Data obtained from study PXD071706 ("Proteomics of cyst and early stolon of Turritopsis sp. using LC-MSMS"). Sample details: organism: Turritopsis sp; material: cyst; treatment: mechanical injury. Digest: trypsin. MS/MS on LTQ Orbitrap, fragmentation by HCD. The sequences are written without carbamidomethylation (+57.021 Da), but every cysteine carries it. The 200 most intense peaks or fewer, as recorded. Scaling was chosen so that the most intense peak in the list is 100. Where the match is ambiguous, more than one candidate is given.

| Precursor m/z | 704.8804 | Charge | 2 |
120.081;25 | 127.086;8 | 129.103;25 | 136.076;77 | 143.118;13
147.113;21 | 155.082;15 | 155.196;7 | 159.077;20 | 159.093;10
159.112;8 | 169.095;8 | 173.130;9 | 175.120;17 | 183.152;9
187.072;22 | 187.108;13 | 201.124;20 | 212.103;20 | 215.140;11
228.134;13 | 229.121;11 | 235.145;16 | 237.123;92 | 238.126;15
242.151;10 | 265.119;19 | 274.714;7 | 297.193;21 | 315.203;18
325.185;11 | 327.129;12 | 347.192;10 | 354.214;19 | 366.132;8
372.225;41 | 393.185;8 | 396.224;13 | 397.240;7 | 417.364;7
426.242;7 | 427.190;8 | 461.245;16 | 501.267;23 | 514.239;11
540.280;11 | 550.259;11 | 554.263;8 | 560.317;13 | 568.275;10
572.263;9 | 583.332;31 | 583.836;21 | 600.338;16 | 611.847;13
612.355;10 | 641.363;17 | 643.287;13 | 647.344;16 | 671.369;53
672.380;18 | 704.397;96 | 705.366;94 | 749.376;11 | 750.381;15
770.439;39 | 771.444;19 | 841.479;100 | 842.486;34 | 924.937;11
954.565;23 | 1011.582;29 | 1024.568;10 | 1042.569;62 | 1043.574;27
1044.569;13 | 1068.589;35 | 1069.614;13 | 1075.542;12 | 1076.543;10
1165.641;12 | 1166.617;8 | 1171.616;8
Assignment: DAGPGGLAVAVEGPAK - high, 99%
Modified residues: none
Share of listed intensity explained: 41%
Cleavages seen: 12 of 15
Stretches of unproven order: D1-A2, P4-G5, P14-A15
What each peak is: 129.103 y1-H2O, 147.113 y1, 159.077 a2, 187.072 b2, 201.124 y2-NH3, 212.103 GPG internal, 228.134 GGL internal, 242.151 GLA internal, 297.193 y3-H2O, 315.203 y3, 325.185 PGGL internal, 354.214 y4-H2O, 372.225 y4, 396.224 PGGLA internal, 501.267 y5, 540.280 a7, 550.259 b7-H2O, 568.275 b7, 583.332 y13^2, 583.836 y13^2 isotope, 600.338 y6, 611.847 y14^2, 671.369 y7, 770.439 y8, 771.444 y8 isotope, 841.479 y9, 842.486 y9 isotope, 954.565 y10, 1011.582 y11